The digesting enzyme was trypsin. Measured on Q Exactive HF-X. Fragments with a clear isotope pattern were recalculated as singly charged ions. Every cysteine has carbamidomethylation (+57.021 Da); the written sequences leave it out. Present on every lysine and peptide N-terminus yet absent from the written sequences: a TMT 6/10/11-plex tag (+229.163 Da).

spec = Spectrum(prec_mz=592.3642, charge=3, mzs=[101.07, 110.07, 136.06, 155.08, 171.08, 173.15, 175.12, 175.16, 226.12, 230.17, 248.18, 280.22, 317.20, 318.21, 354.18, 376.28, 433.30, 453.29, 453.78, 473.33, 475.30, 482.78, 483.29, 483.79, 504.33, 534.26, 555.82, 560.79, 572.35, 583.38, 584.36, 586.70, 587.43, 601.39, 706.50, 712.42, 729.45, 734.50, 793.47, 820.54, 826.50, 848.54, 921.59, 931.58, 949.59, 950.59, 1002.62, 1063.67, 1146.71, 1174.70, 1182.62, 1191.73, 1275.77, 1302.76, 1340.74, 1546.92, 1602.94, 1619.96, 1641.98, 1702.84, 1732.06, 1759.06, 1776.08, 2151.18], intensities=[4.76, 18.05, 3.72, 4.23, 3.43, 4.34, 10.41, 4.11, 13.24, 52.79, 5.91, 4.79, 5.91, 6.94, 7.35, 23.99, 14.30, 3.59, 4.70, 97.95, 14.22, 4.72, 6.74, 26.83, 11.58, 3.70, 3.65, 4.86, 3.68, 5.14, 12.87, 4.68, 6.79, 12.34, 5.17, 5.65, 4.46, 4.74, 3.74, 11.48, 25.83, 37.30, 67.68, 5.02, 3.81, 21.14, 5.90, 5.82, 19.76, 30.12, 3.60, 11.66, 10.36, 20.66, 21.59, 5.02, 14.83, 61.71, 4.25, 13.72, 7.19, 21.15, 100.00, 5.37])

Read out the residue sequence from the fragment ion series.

The precursor, m/z 592.3642 with charge state 3+, has neutral mass 1774.071 Da.

y ions: C-terminus first, starting mass water plus a proton (19.018):
y1 376.28: +357.26 = K(+229.16)
y2 473.33: +97.05 = P
y3 601.39: +128.06 = Q
y4 729.45: +128.06 = Q
y5 826.50: +97.05 = P
From the last y ion to the whole peptide (MH+): 948.58 = a gap of unknown composition

b fragments, read from the N-terminus, starting with one proton (1.007):
b1 587.43: +586.42 = K(+229.16) with the terminal +229.16
b2 734.50: +147.07 = F
b3 848.54: +114.04 = N
b4 949.59: +101.05 = T
b6 1174.70: +225.11 = a gap that fits P + Q (order open)
b7 1302.76: +128.06 = Q
Subtracting water and the last b ion from MH+: 454.31 = a gap that fits K(+229.16) + P (order open)

Record: peptide KFNTPQQPK, matched; mass 1774.071 Da, calculated.

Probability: 0.99
Matched peaks: y2+ (473.33) | a4+ (921.59) | intact tag (230.17) | b3+ (848.54) | b6+ (1174.70) | y5+ (826.50) | y1+ (376.28) | b7+ (1302.76) | a6+ (1146.71) | b4++ (475.30) | y3-NH3+ (584.36) | y3+ (601.39) | a3+ (820.54) | int(PQQ) (354.18) | b1+ (587.43) | y4-NH3+ (712.42) | a2+ (706.50) | y3-H2O+ (583.38) | b4-H2O+ (931.58) | imm. Q (101.07) | b2+ (734.50) | precursor-NH3+++ (586.70) | y4+ (729.45) | b4+ (949.59)